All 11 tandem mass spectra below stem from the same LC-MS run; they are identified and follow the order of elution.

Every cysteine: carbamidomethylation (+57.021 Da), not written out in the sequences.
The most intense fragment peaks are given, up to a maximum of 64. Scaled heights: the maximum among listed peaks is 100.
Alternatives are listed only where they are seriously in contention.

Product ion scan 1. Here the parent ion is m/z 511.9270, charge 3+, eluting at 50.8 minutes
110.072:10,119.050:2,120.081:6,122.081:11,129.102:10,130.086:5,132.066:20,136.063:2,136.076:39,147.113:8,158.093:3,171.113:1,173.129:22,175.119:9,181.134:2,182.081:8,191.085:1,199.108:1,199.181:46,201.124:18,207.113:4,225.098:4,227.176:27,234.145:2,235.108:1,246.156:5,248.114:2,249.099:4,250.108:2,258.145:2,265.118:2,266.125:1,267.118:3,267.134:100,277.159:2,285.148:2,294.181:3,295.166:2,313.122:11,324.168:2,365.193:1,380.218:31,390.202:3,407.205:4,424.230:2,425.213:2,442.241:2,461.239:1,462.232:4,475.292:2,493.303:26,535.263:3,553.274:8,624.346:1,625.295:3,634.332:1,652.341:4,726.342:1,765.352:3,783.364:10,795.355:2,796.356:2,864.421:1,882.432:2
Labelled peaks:
136.076  Imm-Y
110.072  Imm-H
783.364  y7+
175.119  y1+
553.274  b5+
246.156  y2+
462.232  y4+
652.341  b6+
407.205  b4-H2O+
225.098  b2+
765.352  y7-H2O+
535.263  b5-H2O+
625.295  y5+
158.093  y1-NH3+
258.145  internal VGT
324.168  b3+
425.213  b4+
882.432  y8+
634.332  b6-H2O+
726.342  y6+
624.346  a6+
864.421  y8-H2O+
Best match: HSVTQVVGTYSEAR, probability 99%
Mods: none; Mass error: +0.6 ppm; Cleavages seen: 11 of 13

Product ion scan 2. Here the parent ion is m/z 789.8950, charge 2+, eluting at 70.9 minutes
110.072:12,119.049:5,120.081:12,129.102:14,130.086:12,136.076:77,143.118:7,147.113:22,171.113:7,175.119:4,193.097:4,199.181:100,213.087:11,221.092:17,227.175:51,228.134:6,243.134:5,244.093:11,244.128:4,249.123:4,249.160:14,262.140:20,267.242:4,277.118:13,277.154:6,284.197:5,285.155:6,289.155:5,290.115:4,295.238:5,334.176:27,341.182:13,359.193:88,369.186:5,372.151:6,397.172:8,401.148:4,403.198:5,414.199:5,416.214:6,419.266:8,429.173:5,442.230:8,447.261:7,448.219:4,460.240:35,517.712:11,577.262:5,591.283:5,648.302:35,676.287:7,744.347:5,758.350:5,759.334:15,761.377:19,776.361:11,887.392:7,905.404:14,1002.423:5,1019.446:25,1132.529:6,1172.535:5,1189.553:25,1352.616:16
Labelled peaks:
199.181  a2+
359.193  y3+
136.076  Imm-Y
227.175  b2+
648.302  y6+
460.240  y4+
334.176  internal LYG
1019.446  y9+
1189.553  y11+
147.113  y1+
262.140  y2+
221.092  internal YG
1352.616  y12+
759.334  y7-NH3+
129.102  y1-H2O+
249.160  internal LY-CO
905.404  y8+
341.182  y3-H2O+
130.086  y1-NH3+
244.093  internal NE
776.361  y7+
213.087  internal PD
419.266  a4+
442.230  y4-H2O+
447.261  b4+
171.113  internal GL
143.118  internal GL-CO
887.392  y8-H2O+
277.154  internal LY
372.151  internal NEQ
1132.529  y10+
228.134  internal LN
285.155  internal GLN
1002.423  y9-NH3+
429.173  internal NEQG
1172.535  y11-NH3+
414.199  internal GLNE
758.350  y7-H2O+
591.283  y5+
448.219  internal YGLN
290.115  internal GMT
193.097  internal YG-CO
244.128  y2-H2O+
Best match: ILYGLNEQGMTPDK, probability 99%
Mods: none; Mass error: -0.3 ppm; Cleavages seen: 12 of 13

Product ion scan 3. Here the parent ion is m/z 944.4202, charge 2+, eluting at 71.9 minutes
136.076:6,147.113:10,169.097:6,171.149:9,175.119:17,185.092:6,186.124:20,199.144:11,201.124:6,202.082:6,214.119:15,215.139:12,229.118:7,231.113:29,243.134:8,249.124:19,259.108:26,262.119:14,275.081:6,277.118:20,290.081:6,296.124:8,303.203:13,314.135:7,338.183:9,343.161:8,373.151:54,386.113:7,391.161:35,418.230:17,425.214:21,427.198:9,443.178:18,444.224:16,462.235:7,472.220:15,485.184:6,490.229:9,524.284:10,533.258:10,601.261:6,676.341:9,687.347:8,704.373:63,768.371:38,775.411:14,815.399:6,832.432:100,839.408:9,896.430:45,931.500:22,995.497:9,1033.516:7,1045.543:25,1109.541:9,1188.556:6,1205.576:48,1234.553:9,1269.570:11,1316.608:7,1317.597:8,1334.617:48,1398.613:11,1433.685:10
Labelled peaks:
832.432  y8-CH4SO+
704.373  y6-CH4SO+
373.151  b3-H2O+
1205.576  y11-CH4SO+
1334.617  y12-CH4SO+
896.430  y8+
768.371  y6+
391.161  b3+
259.108  b2-H2O+
1045.543  y10-CH4SO+
931.500  y9-CH4SO+
425.214  y3+
277.118  b2+
249.124  a2+
175.119  y1+
472.220  b4-H2O+
775.411  y7-CH4SO+
1398.613  y12+
1269.570  y11+
524.284  y4+
1433.685  y13-CH4SO+
995.497  y9+
1109.541  y10+
490.229  b4+
839.408  y7+
338.183  y2+
343.161  internal NVE
462.235  a4+
601.261  b5-H2O+
136.076  Imm-Y
Best match: EFNVECNVGAPM[+15.9949]VSYR, probability 99%
Mods: oxidation on M12; Mass error: -1.7 ppm; Cleavages seen: 13 of 15

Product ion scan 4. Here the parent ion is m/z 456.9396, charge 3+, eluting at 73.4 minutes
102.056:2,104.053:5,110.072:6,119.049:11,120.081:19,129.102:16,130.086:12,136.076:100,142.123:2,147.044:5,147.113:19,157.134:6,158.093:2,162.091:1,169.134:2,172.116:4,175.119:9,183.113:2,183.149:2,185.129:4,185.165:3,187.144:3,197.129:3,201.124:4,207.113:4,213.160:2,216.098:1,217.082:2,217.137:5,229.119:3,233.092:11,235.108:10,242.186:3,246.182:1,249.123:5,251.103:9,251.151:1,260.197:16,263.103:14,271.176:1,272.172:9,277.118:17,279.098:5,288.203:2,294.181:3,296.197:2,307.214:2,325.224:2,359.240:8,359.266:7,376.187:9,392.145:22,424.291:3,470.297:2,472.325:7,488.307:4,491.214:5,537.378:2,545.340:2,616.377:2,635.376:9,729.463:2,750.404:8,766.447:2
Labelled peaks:
175.119  y1+
359.240  y3+
472.325  y4+
104.053  Imm-M
424.291  b4+
766.447  b7+
288.203  y2+
158.093  y1-NH3+
307.214  b3-H2O+
325.224  b3+
537.378  b5+
271.176  y2-NH3+
Best match: KPVVINDMIAIR, probability 90%
Mods: none; Mass error: +0.8 ppm; Cleavages seen: 8 of 11
Apparently also in the isolation window: LAIATLGVR/2 at m/z 457.29, with b2+ 185.129, b5+ 470.297, y5+ 545.340, y6+ 616.377, y7+ 729.463

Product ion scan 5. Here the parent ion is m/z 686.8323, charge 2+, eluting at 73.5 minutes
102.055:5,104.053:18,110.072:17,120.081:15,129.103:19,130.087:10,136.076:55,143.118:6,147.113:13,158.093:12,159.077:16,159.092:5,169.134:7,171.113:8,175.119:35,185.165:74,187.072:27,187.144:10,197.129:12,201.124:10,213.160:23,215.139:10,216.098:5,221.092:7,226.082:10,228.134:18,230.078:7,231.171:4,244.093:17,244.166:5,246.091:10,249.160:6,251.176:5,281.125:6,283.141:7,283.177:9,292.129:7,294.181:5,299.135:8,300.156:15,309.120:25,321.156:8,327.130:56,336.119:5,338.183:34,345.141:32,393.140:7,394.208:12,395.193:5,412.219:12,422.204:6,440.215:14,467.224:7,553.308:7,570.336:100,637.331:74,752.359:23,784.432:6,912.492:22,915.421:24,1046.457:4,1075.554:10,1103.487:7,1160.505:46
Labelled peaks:
637.331  y5+
185.165  a2+
136.076  Imm-Y
1160.505  y10+
175.119  y1+
338.183  y2+
915.421  y7+
752.359  y6+
213.160  b2+
104.053  Imm-M
228.134  internal LGG
300.156  internal GIE
158.093  y1-NH3+
246.091  internal GGM
171.113  internal LG
321.156  y2-NH3+
1103.487  y9+
467.224  y3+
143.118  internal LG-CO
336.119  internal YDG
102.055  Imm-E
1046.457  y8+
Best match: VLGGMYDGIEYR, probability 99%
Mods: none; Mass error: +0.6 ppm; Cleavages seen: 9 of 11

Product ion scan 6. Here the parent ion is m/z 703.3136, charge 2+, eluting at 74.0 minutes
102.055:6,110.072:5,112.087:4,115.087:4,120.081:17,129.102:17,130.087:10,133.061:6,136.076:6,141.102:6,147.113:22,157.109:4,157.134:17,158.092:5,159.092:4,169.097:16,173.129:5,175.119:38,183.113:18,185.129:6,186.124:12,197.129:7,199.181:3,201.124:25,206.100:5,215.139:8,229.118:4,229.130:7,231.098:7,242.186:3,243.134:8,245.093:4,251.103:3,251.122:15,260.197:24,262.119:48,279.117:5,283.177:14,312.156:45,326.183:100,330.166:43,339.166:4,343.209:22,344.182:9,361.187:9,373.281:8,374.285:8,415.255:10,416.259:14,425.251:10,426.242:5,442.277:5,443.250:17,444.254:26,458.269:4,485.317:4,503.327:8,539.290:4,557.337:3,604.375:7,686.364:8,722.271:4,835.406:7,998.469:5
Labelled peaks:
175.119  y1+
120.081  Imm-F
251.122  a2+
361.187  y6++
835.406  y8+
102.055  Imm-E
136.076  Imm-Y
158.092  y1-NH3+
998.469  y9+
279.117  b2+
112.087  Imm-R-NH3
157.109  y1-H2O+
Best match: MFEYGGGFVQDR, probability 90%
Mods: none; Mass error: -0.4 ppm; Cleavages seen: 5 of 11

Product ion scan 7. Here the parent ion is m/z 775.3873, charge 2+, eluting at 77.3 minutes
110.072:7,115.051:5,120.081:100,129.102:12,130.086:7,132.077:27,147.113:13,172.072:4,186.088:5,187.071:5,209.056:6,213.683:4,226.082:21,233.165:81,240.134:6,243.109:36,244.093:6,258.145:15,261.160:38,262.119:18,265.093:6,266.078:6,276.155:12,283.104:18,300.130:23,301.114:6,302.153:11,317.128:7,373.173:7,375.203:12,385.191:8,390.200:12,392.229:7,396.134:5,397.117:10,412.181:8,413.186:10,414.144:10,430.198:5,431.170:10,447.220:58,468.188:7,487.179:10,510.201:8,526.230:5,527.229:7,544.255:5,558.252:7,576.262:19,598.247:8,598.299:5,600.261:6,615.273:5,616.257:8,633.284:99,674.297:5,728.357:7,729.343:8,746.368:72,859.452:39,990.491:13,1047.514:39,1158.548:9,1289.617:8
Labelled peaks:
120.081  Imm-F
633.284  y6+
233.165  a2+
746.368  y7+
447.220  y4+
859.452  y8+
1047.514  y10+
261.160  b2+
243.109  internal NQ
300.130  internal NQG
226.082  internal NE-H2O
576.262  y5+
262.119  internal FN
283.104  internal EGN-H2O
258.145  y2-H2O+
147.113  y1+
990.491  y9+
390.200  y3+
375.203  b3+
129.102  y1-H2O+
276.155  y2+
302.153  internal GMI
431.170  internal NQGM
1158.548  y11-NH3+
616.257  y6-NH3+
1289.617  y12+
729.343  y7-NH3+
317.128  internal QGM
728.357  y7-H2O+
130.086  y1-NH3+
558.252  y5-H2O+
373.173  y3-NH3+
244.093  internal NE
301.114  internal EGN
615.273  y6-H2O+
187.071  internal GE
674.297  b6-NH3+
186.088  internal QG
430.198  y4-NH3+
172.072  internal GN
Best match: LFNQGMILGEGNEK, probability 99%
Mods: none; Mass error: -0.4 ppm; Cleavages seen: 12 of 13; Species: Staphylococcus aureus

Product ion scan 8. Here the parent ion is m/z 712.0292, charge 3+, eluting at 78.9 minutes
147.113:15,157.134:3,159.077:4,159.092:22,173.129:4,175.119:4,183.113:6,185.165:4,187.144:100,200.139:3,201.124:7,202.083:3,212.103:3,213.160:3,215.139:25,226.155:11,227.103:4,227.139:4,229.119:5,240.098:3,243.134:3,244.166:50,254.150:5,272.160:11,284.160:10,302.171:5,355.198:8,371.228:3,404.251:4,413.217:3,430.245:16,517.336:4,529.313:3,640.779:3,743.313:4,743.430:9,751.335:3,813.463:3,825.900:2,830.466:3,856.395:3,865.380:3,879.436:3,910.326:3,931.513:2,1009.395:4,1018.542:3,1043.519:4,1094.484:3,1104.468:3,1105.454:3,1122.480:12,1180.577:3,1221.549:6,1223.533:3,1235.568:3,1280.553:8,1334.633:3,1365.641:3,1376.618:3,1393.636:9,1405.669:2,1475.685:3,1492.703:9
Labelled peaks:
147.113  y1+
284.160  b3-H2O+
743.430  y7+
201.124  b2+
183.113  b2-H2O+
302.171  b3+
517.336  y5+
173.129  a2+
404.251  y4+
830.466  y8+
1018.542  y10+
931.513  y9+
Best match: LSTGDDVVELSSTSPEIGTVK, probability 90%
Mods: none; Mass error: -1.5 ppm; Cleavages seen: 9 of 20

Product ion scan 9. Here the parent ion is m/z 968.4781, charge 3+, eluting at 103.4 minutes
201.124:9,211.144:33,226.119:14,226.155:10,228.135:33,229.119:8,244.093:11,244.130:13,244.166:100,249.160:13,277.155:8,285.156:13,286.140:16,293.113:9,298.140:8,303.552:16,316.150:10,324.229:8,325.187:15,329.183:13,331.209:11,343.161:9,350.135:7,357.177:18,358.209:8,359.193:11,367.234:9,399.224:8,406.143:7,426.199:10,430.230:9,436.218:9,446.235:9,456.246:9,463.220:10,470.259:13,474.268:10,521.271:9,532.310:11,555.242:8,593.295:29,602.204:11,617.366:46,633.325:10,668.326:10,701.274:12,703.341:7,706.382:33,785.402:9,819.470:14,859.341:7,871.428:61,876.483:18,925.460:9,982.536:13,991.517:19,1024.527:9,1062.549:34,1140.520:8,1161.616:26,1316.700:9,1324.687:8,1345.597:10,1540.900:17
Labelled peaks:
244.166  y2+
1062.549  y10+
706.382  y6+
593.295  y5+
1161.616  y11+
991.517  y9+
357.177  internal ADGI
876.483  y8+
286.140  internal VAD
325.187  b4-H2O+
226.119  b3-H2O+
819.470  y7+
244.130  b3+
244.093  internal ADG
359.193  y3+
463.220  internal IYAD
226.155  y2-H2O+
316.150  internal SVE
785.402  b8+
925.460  b10-H2O+
430.230  y4+
343.161  internal VADG
1024.527  b11-H2O+
399.224  internal DGII
298.140  internal SVE-H2O
350.135  internal YAD
Best match: GVSVEAELGTVGGQEDDVVADGIIYADPK, probability 90%
Mods: none; Mass error: +1.4 ppm; Cleavages seen: 12 of 28; Species: Staphylococcus aureus

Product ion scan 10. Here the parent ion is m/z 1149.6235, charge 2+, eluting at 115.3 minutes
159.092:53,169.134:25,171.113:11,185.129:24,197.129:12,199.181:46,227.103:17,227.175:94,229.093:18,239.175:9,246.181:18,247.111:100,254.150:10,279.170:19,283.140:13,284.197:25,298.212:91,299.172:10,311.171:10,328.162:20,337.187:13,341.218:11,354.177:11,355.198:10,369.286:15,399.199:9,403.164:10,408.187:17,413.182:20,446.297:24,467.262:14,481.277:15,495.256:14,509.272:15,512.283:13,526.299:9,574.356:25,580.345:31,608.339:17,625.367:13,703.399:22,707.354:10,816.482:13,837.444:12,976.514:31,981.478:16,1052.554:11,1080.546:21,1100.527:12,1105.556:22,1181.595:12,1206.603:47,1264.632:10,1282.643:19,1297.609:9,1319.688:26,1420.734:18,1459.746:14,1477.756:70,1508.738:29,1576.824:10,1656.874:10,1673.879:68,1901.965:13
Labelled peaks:
227.175  b2+
298.212  b3+
1477.756  y13+
1673.879  y15+
1206.603  y10+
199.181  a2+
976.514  y8+
1319.688  y11+
284.197  internal LAV
574.356  y5+
169.134  internal PV-CO
446.297  y4+
185.129  internal LA
1105.556  y9+
703.399  y6+
328.162  internal VGGN
1420.734  y12+
229.093  internal GGN
246.181  y2+
608.339  b7-NH3+
1459.746  y13-H2O+
625.367  b7+
816.482  y7+
1901.965  y18+
197.129  internal PV
837.444  y15++
341.218  internal LAVG
171.113  internal AV
1576.824  y14+
403.164  internal ECL
254.150  internal PVG
311.171  internal NPV
355.198  internal PVGT
Best match: ILAVGGNPVGTLTECLEQSIVK, probability 99%
Mods: only the fixed ones; Mass error: +1.0 ppm; Cleavages seen: 16 of 21; Species: Staphylococcus aureus

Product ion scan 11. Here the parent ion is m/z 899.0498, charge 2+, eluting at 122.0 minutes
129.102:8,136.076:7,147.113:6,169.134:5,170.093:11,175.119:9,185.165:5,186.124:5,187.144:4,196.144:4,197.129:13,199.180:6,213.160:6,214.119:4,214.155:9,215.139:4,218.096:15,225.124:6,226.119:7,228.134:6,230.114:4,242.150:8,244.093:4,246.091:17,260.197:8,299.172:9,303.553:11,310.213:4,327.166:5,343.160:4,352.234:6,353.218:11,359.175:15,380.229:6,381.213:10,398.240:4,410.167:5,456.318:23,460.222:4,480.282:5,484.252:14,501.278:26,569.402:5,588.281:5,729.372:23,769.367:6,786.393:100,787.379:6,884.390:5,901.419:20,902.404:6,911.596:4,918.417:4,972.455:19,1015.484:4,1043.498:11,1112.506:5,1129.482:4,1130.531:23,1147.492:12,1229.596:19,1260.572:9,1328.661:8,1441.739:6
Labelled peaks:
456.318  y4+
381.213  b4-NH3+
299.172  b3+
214.155  a2+
129.102  y1-H2O+
242.150  b2+
260.197  y2+
380.229  b4-H2O+
225.124  b2-NH3+
147.113  y1+
480.282  b5-NH3+
569.402  y5+
911.596  y8+
398.240  b4+
Best match: QLGVVLFETLQLPVIK, probability 99%
Mods: none; Mass error: +2.2 ppm; Cleavages seen: 8 of 15

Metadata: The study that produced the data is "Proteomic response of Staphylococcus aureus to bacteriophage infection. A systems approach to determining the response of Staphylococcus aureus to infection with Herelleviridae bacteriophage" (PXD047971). Species: Staphylococcus aureus. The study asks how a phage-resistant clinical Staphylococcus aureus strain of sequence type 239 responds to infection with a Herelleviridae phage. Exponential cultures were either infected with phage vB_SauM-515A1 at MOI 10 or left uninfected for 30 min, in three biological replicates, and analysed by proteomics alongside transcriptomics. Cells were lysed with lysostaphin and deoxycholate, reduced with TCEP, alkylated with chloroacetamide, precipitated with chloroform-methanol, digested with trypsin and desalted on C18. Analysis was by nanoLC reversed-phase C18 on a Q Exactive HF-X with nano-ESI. Experimental condition: strain: SA191REV (sequence type 239); material: cells; medium: LB. The digestion used trypsin.